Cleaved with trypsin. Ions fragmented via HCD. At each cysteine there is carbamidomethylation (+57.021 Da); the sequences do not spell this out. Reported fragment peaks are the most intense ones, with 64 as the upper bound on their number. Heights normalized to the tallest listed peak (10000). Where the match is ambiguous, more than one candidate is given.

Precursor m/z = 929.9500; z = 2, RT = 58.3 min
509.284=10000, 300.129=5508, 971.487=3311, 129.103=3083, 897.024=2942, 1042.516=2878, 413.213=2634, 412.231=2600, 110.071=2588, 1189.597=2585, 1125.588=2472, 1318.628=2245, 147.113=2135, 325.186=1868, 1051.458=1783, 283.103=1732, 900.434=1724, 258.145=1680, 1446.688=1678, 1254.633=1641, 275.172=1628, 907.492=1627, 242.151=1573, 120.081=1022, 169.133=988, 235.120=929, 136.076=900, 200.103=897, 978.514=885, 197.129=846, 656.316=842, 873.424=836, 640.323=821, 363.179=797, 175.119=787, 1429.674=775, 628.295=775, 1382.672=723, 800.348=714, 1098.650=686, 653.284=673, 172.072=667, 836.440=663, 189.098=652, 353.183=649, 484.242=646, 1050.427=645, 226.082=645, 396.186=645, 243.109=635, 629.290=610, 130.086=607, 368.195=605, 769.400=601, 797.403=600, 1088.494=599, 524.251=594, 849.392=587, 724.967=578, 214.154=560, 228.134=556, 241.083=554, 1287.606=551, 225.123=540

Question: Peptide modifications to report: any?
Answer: Yes: oxidation on M12.

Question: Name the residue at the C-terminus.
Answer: Residue: lysine (K).

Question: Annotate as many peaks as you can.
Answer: 147.113 [y1 +K], 275.172 [y2 +Q], 412.231 [y3 +H], 509.284 [y4 +P], 656.316 [y5 +M[+15.9949]], 769.400 [y6 +L], 900.434 [y7 +M], 971.487 [y8 +A], 1042.516 [y9 +A], 1189.597 [y10 +F], 1318.628 [y11 +E], 1446.688 [y12 +Q], 172.072 [b2 +GN], 300.129 [b3 +Q], 413.213 [b4 +L], 129.103 [y1-H2O], 130.086 [y1-NH3], 258.145 [y2-NH3], 836.440 [y7-CH4SO], 978.514 [y9-CH4SO], 1125.588 [y10-CH4SO], 1254.633 [y11-CH4SO], 283.103 [b3-NH3], 396.186 [b4-NH3], 524.251 [b5-NH3], 653.284 [b6-NH3], 800.348 [b7-NH3], 1429.674 [b13-H2O], 214.154 [internal QL-CO], 235.120 [internal PH], 242.151 [internal QL], 243.109 [internal NQ], 363.179 [internal PHQ], 110.071 [Imm-H], 120.081 [Imm-F]

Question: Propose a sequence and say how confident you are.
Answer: GNQLQEFAAMLM[+15.9949]PHQK [0.90]; or GNQLQEFAAM[+15.9949]LMPHQK [0.05]
The site of the modification is ambiguous.

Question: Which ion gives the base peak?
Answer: The ion observed at m/z 509.284 is y4. It represents the last 4 residues (PHQK), charge 1+.

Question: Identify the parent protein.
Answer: COP9 signalosome complex subunit 4 (COPS4, Q9BT78), residues 275 to 290.